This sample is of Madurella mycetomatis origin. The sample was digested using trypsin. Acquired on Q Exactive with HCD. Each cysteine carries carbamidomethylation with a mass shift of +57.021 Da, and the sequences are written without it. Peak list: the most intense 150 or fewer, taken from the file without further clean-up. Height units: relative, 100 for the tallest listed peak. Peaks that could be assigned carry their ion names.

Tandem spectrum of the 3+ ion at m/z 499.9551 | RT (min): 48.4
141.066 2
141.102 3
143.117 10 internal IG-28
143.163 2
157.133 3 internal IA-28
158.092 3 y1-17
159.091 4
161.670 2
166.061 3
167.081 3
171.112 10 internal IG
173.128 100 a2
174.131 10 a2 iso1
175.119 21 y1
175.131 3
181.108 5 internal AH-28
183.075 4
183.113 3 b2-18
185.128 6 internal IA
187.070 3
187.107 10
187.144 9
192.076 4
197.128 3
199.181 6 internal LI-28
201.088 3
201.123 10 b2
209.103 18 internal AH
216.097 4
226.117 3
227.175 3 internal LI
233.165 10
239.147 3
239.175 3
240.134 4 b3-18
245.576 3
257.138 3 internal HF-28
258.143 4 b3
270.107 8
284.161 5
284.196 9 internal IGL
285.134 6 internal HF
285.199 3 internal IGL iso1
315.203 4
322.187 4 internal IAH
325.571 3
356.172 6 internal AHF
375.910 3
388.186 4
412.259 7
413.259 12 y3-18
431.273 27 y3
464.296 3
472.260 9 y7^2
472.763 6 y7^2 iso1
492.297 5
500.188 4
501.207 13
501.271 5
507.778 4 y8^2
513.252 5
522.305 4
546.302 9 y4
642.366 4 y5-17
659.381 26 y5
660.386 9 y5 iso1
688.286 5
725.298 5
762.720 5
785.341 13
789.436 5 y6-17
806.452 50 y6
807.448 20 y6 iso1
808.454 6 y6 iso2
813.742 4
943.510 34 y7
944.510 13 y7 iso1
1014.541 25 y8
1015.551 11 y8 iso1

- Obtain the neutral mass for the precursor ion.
  A neutral mass of 1496.843 Da follows from (m/z − 1.00728) × 3.

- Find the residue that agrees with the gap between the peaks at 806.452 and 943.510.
  The gap comes to 137.058. The residue that fits is histidine (H), residue mass 137.059.

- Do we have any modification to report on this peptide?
  Modifications to report: none.

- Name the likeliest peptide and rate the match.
  1) SIGLIAHFLDQKR | 0.99

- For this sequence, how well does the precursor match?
  The expected m/z is 499.9561, making the error -1.9 ppm.

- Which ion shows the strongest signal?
  For m/z 173.128, the assignment is a2: the first 2 residues (SI), charge 1+, minus CO.